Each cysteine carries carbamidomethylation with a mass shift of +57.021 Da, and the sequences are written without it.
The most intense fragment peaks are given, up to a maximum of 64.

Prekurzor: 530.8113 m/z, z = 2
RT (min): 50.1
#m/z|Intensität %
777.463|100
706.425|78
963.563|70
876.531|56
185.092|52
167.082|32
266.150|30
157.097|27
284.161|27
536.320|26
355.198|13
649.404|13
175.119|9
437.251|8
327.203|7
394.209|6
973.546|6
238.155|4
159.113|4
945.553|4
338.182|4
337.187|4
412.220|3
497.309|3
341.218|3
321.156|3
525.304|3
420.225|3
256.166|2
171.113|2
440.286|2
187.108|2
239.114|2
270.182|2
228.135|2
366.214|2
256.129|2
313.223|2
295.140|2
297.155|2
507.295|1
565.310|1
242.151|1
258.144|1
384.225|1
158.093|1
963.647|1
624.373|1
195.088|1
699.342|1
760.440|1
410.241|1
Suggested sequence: PSVAGIVVYR, probability 99%
Modified residues: none
Precursor mass error: +0.3 ppm
Share of listed intensity explained: 95%
Order not shown by the fragments: none
Fragment matches:
157.097 → a2+
158.093 → y1-NH3+
159.113 → internal SV-CO
167.082 → b2-H2O+
171.113 → internal VA
175.119 → y1+
185.092 → b2+
187.108 → internal SV
228.135 → internal VAG
242.151 → internal AGI
256.166 → a3+
258.144 → internal SVA
266.150 → b3-H2O+
270.182 → internal GIV
284.161 → b3+
321.156 → y2-NH3+
327.203 → a4+
337.187 → b4-H2O+
338.182 → y2+
341.218 → internal VAGI
355.198 → b4+
384.225 → a5+
394.209 → b5-H2O+
412.220 → b5+
420.225 → y3-NH3+
437.251 → y3+
497.309 → a6+
507.295 → b6-H2O+
525.304 → b6+
536.320 → y4+
624.373 → b7+
649.404 → y5+
706.425 → y6+
760.440 → y7-NH3+
777.463 → y7+
876.531 → y8+
945.553 → y9-H2O+
963.563 → y9+

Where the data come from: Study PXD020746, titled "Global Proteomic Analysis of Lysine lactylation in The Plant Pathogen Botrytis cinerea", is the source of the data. Conditions of this sample: organism: Botrytis cinerea; strain: B05.10; material: mycelium; genotype: wild type; medium: YEPD; extract: anti-lactyllysine enriched tryptic peptides. Digestion enzyme: trypsin. Mass spectrometer: Q Exactive HF. Fragmentation method: HCD.